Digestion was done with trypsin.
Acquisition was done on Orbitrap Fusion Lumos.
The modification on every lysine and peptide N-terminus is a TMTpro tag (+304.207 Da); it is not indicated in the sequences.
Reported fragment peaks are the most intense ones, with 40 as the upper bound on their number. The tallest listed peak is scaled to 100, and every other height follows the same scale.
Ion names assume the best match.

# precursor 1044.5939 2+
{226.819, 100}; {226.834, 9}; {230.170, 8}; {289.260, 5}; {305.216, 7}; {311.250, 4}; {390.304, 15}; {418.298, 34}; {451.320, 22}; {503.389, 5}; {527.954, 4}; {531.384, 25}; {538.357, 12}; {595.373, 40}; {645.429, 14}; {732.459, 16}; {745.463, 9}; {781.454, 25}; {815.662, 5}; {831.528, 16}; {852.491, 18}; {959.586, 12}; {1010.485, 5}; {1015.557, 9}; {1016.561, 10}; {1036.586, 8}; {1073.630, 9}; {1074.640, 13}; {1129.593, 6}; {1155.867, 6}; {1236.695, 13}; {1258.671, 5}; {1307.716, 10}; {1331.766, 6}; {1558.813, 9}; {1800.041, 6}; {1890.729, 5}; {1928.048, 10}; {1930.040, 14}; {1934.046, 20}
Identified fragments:
451.320,y1 +K
538.357,y2 +S
595.373,y3 +G
781.454,y4 +W
852.491,y5 +A
1015.557,y6 +Y
1129.593,y7 +N
418.298,b1 +L
531.384,b2 +I
645.429,b3 +N
732.459,b4 +S
831.528,b5 +V
959.586,b6 +Q
1073.630,b7 +N
1236.695,b8 +Y
390.304,a1
503.389,a2
305.216,tag ion
1016.561,y6 isotope
Top hit: LINSVQNYAWGSK, probability 99%
Mods: only the fixed ones
Precursor error: +3.4 ppm
Bonds covered: 12 of 12
Neutral mass: 2087.173 Da